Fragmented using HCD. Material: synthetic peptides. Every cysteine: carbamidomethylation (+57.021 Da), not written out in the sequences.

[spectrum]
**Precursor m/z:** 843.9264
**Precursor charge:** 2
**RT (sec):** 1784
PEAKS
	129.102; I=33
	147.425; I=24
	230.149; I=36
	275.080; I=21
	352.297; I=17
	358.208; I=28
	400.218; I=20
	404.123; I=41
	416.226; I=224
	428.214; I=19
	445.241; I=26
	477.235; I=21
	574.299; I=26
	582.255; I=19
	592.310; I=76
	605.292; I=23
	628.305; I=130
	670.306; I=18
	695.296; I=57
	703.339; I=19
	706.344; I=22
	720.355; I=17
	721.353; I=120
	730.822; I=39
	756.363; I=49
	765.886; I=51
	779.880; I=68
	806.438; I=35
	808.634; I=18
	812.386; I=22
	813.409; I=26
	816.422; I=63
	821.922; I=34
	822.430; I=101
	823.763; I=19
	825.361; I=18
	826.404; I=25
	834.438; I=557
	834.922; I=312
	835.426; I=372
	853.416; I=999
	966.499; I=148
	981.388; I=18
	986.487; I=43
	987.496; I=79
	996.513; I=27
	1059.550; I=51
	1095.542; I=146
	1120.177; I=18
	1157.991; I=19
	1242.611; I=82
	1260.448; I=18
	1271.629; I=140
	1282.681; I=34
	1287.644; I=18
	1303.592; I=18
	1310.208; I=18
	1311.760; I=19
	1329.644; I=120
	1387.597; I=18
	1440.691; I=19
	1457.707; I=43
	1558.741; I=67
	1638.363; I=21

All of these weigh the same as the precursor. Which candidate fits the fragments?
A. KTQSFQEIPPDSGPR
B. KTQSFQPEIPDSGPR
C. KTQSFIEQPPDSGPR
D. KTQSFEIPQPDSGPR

The answer is D, KTQSFEIPQPDSGPR. In terms of matched b and y ions, the counts are 15 for A, 15 for B, 16 for C and 19 for D.

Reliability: near certain, 99%
Marked peaks: 230.149 [b2], 358.208 [b3], 416.226 [y4], 428.214 [b4-NH3], 445.241 [b4], 477.235 [internal-SFEI], 574.299 [b5-H2O], 582.255 [internal-PQPDSG], 592.310 [b5], 628.305 [y6], 703.339 [b6-H2O], 720.355 [y13-H2O 2+], 721.353 [b6], 756.363 [y7], 779.880 [y14 2+], 806.438 [a7], 816.422 [b7-H2O], 834.438 [b7], 834.922 [precursor-H2O 2+], 835.426 [precursor-H2O 2+ M+1], 853.416 [y8], 966.499 [y9], 1059.550 [b9], 1095.542 [y10], 1242.611 [y11], 1271.629 [b11], 1329.644 [y12], 1457.707 [y13], 1558.741 [y14]